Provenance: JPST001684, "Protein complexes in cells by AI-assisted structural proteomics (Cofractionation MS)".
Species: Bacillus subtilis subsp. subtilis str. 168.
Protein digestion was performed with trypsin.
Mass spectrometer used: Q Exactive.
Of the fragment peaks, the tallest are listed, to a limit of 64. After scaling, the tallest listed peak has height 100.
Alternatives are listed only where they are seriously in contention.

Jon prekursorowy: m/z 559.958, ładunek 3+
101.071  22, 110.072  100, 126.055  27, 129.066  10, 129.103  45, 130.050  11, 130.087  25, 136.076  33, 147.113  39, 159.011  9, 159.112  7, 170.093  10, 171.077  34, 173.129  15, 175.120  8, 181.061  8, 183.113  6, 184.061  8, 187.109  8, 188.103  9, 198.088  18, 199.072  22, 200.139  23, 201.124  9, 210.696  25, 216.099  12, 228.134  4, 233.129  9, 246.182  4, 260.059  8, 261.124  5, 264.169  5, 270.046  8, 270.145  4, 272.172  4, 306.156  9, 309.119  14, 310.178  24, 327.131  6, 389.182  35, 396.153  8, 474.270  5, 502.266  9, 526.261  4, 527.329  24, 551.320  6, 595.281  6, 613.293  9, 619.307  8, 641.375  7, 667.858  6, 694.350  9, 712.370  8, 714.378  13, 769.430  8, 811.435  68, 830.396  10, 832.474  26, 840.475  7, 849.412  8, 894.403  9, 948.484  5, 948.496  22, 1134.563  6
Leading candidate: QSQSLSVHPYQIYK - very high, 99%
Mods: none | Cleavages seen: 8 of 13 | Protein: Aminodeoxychorismate synthase component 1 (pabB, P28820) | Position in protein: 227-240 | Protein's organism: Bacillus subtilis | Neutral mass: 1676.852 Da | Stretches of unproven order: Q1-S2, S4-V7, Q11-I12
Interpreted peaks:
- imm. H, 110.072
- y6, 811.435
- y1-H2O, 129.103
- y1, 147.113
- int(PYQ), 389.182
- imm. Y, 136.076
- y1-NH3, 130.087
- y2, 310.178
- b2-NH3, 199.072
- a1, 101.071
- y7, 948.496
- b2-H2O, 198.088
- int(SL-CO), 173.129
- y5, 714.378
- b2, 216.099
- int(PYQI), 502.266
- a2, 188.103
- int(SL), 201.124
- b6-H2O, 613.293
- int(PY-CO), 233.129
- b8-H2O, 849.412
- b11-H2O^2, 619.307
- b7-H2O, 712.370
- int(SV), 187.109
- int(SV-CO), 159.112
- y11^2, 667.858
- int(SL-H2O), 183.113
- b3-NH3, 327.131
- y4, 551.320
- int(PY), 261.124
- b5-H2O, 526.261